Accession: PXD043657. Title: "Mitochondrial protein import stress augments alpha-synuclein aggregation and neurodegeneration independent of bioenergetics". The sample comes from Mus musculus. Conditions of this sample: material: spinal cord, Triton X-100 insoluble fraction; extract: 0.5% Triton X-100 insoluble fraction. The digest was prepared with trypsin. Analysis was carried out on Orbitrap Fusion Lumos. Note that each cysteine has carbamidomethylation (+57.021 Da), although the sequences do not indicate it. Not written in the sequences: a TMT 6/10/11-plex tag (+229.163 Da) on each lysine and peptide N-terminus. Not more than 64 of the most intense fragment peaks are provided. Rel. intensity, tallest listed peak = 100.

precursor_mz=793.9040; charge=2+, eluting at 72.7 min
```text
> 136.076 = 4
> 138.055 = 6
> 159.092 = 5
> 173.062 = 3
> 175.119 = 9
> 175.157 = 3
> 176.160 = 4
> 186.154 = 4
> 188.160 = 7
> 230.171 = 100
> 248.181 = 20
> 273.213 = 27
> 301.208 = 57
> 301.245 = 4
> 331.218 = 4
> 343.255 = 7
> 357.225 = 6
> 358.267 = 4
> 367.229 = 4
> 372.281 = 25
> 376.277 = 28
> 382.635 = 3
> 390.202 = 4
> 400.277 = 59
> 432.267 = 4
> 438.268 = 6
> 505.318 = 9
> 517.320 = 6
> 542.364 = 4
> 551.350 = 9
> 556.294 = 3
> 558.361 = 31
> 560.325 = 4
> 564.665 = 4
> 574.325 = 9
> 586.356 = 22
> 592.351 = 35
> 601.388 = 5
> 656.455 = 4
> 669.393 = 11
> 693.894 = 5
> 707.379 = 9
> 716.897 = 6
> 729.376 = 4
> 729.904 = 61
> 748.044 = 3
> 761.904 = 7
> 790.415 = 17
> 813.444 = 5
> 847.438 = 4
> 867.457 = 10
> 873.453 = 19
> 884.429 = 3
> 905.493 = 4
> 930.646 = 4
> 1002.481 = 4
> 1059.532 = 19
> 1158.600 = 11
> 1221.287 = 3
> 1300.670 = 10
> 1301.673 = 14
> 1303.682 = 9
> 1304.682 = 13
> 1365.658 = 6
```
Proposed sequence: AVWM(ox)M(ox)DSEK - confident
PTMs: oxidation on M4 and oxidation on M5 | Theoretical neutral mass: 1585.7886 Da | Precursor error: +3.1 ppm | Intensity explained: 55% | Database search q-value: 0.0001 | Protein match: E3 ubiquitin-protein ligase NEDD4 (Nedd4, P46935) | Location: 798-806 | Taxon: Mus musculus
Fragment assignments: intact tag (230.171), b2+ (400.277), b1+ (301.208), y3+ (592.351), a3+ (558.361), y1+ (376.277), a1+ (273.213), a2+ (372.281), b3+ (586.356), y5-CH4SO+ (790.415), b4-CH4SO+ (669.393), y4+ (707.379), y2+ (505.318), prec-CH4SO++ (761.904), W immonium (159.092), y1-H2O+ (358.267)